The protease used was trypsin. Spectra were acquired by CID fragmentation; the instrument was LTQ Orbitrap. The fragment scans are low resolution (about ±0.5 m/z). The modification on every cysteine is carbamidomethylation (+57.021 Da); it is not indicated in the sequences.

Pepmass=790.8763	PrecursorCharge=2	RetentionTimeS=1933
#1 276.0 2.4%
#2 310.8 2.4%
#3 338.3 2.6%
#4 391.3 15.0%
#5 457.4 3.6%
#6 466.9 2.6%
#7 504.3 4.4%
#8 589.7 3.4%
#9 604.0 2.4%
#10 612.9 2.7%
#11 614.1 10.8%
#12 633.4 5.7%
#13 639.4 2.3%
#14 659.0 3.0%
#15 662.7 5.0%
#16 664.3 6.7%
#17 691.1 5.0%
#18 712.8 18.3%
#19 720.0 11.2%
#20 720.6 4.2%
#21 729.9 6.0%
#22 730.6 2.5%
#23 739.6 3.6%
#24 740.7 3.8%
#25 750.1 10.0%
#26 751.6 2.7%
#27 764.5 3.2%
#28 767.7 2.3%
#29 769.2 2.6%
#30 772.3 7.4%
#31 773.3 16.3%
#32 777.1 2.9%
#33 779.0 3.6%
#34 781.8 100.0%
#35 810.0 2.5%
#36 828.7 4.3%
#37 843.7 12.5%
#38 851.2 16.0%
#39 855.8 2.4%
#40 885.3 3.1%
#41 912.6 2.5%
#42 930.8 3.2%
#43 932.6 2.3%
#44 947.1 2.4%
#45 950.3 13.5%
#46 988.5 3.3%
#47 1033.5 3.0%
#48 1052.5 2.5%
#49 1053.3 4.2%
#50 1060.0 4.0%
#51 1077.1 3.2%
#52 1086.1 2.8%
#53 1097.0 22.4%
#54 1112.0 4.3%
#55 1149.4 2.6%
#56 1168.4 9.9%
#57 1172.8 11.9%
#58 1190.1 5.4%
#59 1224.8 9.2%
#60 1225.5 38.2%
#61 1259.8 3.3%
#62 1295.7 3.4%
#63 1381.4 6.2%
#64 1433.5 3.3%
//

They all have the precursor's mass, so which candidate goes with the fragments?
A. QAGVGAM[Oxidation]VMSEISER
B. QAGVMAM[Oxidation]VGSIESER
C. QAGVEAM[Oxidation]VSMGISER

QAGVGAM[Oxidation]VMSEISER (A).

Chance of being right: 99%
Fragment matches:
391.3 → y3
504.3 → y4
614.1 → b7-17
633.4 → y5
662.7 → y12^2+
720.0 → y6
781.8 → prec-18^2+
851.2 → y7
950.3 → y8
1168.4 → y10
1225.5 → y11
1381.4 → y13